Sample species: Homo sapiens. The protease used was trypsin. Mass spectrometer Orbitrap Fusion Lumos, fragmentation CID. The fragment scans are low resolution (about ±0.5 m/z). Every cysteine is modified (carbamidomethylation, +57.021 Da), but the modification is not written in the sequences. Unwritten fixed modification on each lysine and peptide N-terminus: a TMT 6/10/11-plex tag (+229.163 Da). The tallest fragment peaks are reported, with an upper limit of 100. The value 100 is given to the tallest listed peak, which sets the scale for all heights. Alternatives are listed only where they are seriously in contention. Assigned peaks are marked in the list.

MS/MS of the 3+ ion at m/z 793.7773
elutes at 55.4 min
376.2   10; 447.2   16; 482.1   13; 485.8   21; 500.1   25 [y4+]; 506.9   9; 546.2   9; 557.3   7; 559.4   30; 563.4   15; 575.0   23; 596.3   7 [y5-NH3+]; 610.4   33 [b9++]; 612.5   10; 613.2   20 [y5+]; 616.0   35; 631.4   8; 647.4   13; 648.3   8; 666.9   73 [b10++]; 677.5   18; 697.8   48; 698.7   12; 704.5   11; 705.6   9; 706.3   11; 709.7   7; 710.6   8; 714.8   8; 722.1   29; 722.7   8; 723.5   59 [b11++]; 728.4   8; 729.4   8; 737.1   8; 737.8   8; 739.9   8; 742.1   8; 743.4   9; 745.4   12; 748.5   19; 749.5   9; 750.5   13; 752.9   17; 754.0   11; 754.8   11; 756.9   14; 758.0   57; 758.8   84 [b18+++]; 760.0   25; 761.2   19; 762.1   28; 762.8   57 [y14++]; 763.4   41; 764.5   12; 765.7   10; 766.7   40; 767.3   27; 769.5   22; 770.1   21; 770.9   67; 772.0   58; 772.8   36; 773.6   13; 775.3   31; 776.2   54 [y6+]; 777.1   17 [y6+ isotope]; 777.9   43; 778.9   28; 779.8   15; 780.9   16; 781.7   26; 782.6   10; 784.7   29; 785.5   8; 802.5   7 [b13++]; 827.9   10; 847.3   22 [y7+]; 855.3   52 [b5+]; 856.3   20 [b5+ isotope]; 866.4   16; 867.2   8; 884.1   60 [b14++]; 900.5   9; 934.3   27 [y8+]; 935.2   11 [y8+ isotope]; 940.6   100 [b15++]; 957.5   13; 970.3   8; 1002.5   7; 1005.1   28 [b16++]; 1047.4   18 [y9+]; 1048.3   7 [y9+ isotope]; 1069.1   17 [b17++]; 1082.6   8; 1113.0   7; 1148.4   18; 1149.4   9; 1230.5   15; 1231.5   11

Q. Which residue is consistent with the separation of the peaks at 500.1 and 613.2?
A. Spacing 113.1 -> leucine or isoleucine (L/I), residue mass 113.1.

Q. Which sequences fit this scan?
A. HLDFLPPGLLLSAYLEQHS, strong

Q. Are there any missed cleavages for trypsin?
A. Missed cleavages: none.